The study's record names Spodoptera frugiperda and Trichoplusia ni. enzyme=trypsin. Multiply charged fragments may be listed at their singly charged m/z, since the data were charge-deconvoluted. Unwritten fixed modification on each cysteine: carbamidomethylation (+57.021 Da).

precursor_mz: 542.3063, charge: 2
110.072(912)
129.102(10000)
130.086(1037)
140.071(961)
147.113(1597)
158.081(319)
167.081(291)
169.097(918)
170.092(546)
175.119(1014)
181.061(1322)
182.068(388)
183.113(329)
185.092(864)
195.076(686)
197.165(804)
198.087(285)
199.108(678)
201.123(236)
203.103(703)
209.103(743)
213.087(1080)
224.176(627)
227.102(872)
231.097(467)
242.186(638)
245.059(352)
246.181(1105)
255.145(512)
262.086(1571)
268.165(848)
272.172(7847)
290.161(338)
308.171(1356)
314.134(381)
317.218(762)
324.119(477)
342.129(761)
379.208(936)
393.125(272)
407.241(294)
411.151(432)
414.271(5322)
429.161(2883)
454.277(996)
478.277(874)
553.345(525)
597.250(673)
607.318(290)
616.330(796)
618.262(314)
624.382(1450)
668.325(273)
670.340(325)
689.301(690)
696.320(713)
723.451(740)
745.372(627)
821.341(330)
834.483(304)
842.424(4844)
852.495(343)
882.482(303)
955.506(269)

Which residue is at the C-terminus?
K, that is, lysine.

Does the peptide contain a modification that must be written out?
No.

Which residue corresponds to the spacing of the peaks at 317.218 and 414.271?
The two peaks differ by 97.053; this matches proline (P), residue mass 97.053.

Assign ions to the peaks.
147.11: y1 +K | 246.18: y2 +V | 317.22: y3 +A | 414.27: y4 +P | 616.33: y6 +SD | 745.37: y7 +E | 842.42: y8 +P | 955.51: y9 +L | 242.19: b2 +KL | 670.34: b6 | 129.10: y1-H2O | 130.09: y1-NH3 | 224.18: b2-H2O | 268.17: int PAV | 314.13: int PES | 429.16: int PESD | 597.25: int PESDPA

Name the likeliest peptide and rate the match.
KLPESDPAVK, 0.99

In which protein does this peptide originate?
LOW QUALITY PROTEIN: 60S ribosomal protein L4 (LOC118281114, A0A9R0F2P5, Spodoptera frugiperda), residues 359 to 368.

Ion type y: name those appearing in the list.
y1, y2, y3, y4, y6, y7, y8 and y9.

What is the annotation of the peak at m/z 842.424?
m/z 842.424 corresponds to y8, i.e. the last 8 residues (PESDPAVK), charge 1+.

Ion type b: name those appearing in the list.
b2 and b6.